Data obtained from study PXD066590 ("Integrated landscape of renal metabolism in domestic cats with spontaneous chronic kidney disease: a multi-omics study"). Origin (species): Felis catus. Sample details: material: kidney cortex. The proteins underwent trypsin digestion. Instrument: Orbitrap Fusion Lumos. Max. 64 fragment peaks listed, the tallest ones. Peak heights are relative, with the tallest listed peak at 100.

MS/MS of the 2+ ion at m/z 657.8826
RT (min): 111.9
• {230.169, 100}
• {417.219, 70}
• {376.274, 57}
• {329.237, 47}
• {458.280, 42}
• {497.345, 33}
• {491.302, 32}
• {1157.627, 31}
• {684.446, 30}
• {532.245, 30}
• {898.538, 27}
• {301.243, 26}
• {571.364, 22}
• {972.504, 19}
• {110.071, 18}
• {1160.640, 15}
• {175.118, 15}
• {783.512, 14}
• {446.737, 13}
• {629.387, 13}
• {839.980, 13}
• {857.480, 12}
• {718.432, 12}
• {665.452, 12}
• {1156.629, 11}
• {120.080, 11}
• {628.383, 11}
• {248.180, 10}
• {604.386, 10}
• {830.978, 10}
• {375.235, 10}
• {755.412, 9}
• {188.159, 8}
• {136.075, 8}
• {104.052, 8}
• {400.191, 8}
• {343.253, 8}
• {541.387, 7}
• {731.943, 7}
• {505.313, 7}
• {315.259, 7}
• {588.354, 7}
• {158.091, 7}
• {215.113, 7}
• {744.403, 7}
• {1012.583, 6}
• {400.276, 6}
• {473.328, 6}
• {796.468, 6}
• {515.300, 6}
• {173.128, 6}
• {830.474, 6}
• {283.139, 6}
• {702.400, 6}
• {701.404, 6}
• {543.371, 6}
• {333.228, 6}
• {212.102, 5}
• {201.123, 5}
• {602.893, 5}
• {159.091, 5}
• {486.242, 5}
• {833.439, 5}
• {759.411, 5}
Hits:
1. (+229.16)-IDILVN(+0.98)NAGR | 0.99
Theoretical neutral mass: 1313.7506 Da; Error: +0.0 ppm; Backbone bonds with an ion: 8 of 9; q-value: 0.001; Taxon: Felis catus; Order not shown by the fragments: A8-G9
Interpreted peaks:
• {230.169, 100} (whole tag)
• {417.219, 70} (y4)
• {376.274, 57} (none)
• {329.237, 47} (none)
• {458.280, 42} (b2)
• {497.345, 33} (none)
• {491.302, 32} (none)
• {1157.627, 31} (none)
• {684.446, 30} (b4)
• {532.245, 30} (y5)
• {898.538, 27} (b6)
• {301.243, 26} (none)
• {571.364, 22} (b3)
• {972.504, 19} (y9)
• {110.071, 18} (none)
• {1160.640, 15} (none)
• {175.118, 15} (y1)
• {783.512, 14} (b5)
• {446.737, 13} (none)
• {629.387, 13} (none)
• {839.980, 13} (none)
• {857.480, 12} (y8)
• {718.432, 12} (none)
• {665.452, 12} (none)
• {1156.629, 11} (none)
• {120.080, 11} (none)
• {628.383, 11} (none)
• {248.180, 10} (none)
• {604.386, 10} (none)
• {830.978, 10} (none)
• {375.235, 10} (none)
• {755.412, 9} (none)
• {188.159, 8} (none)
• {136.075, 8} (none)
• {104.052, 8} (none)
• {400.191, 8} (y4-NH3)
• {343.253, 8} (b1)
• {541.387, 7} (none)
• {731.943, 7} (none)
• {505.313, 7} (none)
• {315.259, 7} (a1)
• {588.354, 7} (none)
• {158.091, 7} (y1-NH3)
• {215.113, 7} (y2-NH3)
• {744.403, 7} (y7)
• {1012.583, 6} (b7)
• {400.276, 6} (none)
• {473.328, 6} (none)
• {796.468, 6} (none)
• {515.300, 6} (none)
• {173.128, 6} (none)
• {830.474, 6} (none)
• {283.139, 6} (none)
• {702.400, 6} (none)
• {701.404, 6} (none)
• {543.371, 6} (a3)
• {333.228, 6} (none)
• {212.102, 5} (none)
• {201.123, 5} (none)
• {602.893, 5} (none)
• {159.091, 5} (none)
• {486.242, 5} (none)
• {833.439, 5} (none)
• {759.411, 5} (none)